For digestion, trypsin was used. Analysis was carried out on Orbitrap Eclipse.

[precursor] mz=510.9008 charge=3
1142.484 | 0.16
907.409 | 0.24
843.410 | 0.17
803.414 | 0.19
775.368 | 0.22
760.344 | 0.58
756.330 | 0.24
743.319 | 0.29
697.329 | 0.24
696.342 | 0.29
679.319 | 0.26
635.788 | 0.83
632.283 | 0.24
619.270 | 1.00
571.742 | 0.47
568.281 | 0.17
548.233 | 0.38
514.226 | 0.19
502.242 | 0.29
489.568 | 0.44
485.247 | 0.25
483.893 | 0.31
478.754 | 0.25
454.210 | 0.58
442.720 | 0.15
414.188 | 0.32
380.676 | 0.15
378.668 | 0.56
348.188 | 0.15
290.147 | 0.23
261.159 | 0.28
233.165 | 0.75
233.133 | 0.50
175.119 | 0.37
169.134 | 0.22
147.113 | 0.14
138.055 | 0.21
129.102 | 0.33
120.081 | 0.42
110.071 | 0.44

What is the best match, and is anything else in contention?
M(+15.99)IKDAEAHAEEDR [0.99]

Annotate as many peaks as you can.
110.071: Imm-H, 175.119: y1, 233.133: a2, 290.147: y2, 378.668: y6++, 414.188: y7++, 489.568: prec-CH4SO+++, 514.226: y9++, 548.233: y4, 571.742: y10++, 619.270: y5, 635.788: y11++, 756.330: y6, 775.368: b7, 1142.484: y10
Probable second peptide in the scan: LFQM(+15.99)HSNK, charge 2, m/z 510.75; its peaks: 147.113: y1, 261.159: b2, 348.188: y3, 485.247: y4, 632.283: y5, 760.344: b6, 907.409: y7